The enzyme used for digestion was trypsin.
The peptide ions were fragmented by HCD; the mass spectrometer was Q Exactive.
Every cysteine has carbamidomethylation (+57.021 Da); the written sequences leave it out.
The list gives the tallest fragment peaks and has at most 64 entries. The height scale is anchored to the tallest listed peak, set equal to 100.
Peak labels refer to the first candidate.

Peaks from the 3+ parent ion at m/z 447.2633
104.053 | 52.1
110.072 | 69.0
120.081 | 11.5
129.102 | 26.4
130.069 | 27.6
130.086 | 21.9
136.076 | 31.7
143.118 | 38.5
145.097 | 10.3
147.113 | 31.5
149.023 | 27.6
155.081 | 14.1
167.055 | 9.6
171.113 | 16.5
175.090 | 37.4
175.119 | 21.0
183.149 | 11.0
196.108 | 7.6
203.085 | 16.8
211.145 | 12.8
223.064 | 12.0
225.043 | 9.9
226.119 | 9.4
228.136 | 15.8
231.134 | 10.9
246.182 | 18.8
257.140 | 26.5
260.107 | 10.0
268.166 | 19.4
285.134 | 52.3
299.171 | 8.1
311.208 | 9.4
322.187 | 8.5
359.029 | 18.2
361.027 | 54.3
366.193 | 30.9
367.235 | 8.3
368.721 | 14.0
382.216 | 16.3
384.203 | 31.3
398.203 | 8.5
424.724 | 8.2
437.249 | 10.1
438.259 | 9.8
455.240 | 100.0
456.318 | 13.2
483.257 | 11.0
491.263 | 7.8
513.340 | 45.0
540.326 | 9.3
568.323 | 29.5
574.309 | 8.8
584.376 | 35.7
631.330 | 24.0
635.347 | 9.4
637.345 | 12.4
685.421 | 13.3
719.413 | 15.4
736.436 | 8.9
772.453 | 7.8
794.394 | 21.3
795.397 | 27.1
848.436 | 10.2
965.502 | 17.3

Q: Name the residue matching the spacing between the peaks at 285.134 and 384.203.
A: Gap 99.069: valine (V), residue mass 99.068.

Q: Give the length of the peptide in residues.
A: Residue count: 13.

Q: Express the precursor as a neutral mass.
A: 1338.768 Da. Working: subtract the proton mass 1.00728 from the m/z, then multiply by 3.

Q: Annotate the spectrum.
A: y1 +K (147.113); y2 +V (246.182); y4 +PL (456.318); y5 +G (513.340); y6 +A (584.376); y7 +T (685.421); y8 +S (772.453); b2 +HF (285.134); b3 +V (384.203); b4 +A (455.240); b5 +L (568.323); b10++ (491.263); y1-H2O (129.102); y1-NH3 (130.086); b3-H2O (366.193); b6-H2O (637.345); a2 (257.140); a5 (540.326); internal VA-CO (143.118); internal GP (155.081); internal VA (171.113); internal PL-CO (183.149); internal PL (211.145); internal AGP (226.119); internal GPL (268.166); internal GPLV (367.235); H immonium (110.072); F immonium (120.081)

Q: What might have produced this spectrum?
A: HFVALSTAGPLVK
Estimated confidence: 0.99
Next best: -

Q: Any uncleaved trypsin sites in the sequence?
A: Missed cleavages: none.

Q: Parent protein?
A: Glucose-6-phosphate isomerase (LOC106587569, A0A1S3PV75), residues 241 to 253.

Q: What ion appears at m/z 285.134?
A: The signal at m/z 285.134 corresponds to b2, namely the first 2 residues (HF), charge 1+.